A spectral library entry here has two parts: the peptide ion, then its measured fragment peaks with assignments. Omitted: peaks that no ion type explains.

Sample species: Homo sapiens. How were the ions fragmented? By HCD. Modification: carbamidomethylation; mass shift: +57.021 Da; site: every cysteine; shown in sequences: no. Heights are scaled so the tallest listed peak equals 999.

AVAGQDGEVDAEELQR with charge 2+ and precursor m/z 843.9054
101.072 190 Imm-Q
129.067 120 AG internal
143.119 455 a2
171.114 622 b2
175.120 298 y1
186.089 161 GQ internal
242.151 200 b3
244.094 78 QD internal
257.126 243 AGQ internal
299.173 85 b4
301.116 127 GQD internal
303.179 132 y2
372.153 200 AGQD internal
416.264 170 y3
545.308 216 y4
674.350 238 y5
685.817 81 y12-H2O++
745.388 481 y6
750.341 89 y14-NH3++
860.416 857 y7
959.485 659 y8
1088.530 222 y9
1145.551 794 y10
1242.571 77 y11-H2O
1260.578 999 y11
1371.611 76 y12-NH3
1388.642 74 y12
1445.656 282 y13
1516.696 230 y14
Estimated probability: 0.99

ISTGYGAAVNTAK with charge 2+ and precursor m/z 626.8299
129.102 53 y1-H2O
130.087 45 y1-NH3
136.076 390 Imm-Y
147.113 48 y1
159.076 47 TG internal
173.128 175 a2
183.113 83 b2-H2O
193.097 76 GY-CO internal
201.123 117 b2
216.098 54 NT internal
218.150 62 y2
221.092 78 GY internal
228.098 80 STG-H2O internal
246.108 37 STG internal
284.161 84 b3-H2O
319.197 77 y3
341.182 64 b4-H2O
409.173 49 STGY internal
416.215 47 y4-NH3
433.241 236 y4
517.767 184 y11-H2O++
532.309 186 y5
603.346 347 y6
674.382 228 y7
713.389 48 y8-H2O
731.404 999 y8
894.470 177 y9
951.487 300 y10
1052.538 166 y11
Estimated probability: 0.99

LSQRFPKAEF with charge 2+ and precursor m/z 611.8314
120.081 272 Imm-F
166.087 284 y1
173.092 281 AE-CO internal
173.128 206 a2
201.087 527 AE internal
201.123 214 b2
226.155 210 PK internal
277.118 797 y2-H2O
295.128 133 y2
316.678 135 b5++
429.255 211 b7++
455.766 855 b8-H2O++
464.772 999 b8++
485.285 355 b4
529.291 947 b9++
555.291 240 y9++
591.312 200 y5
602.824 147 p-H2O++
604.353 187 a5
632.351 697 b5
729.409 127 b6
857.499 884 b7
894.481 93 y7
900.544 284 a8
928.532 478 b8
1022.542 190 y8
1109.572 374 y9
Estimated probability: 0.99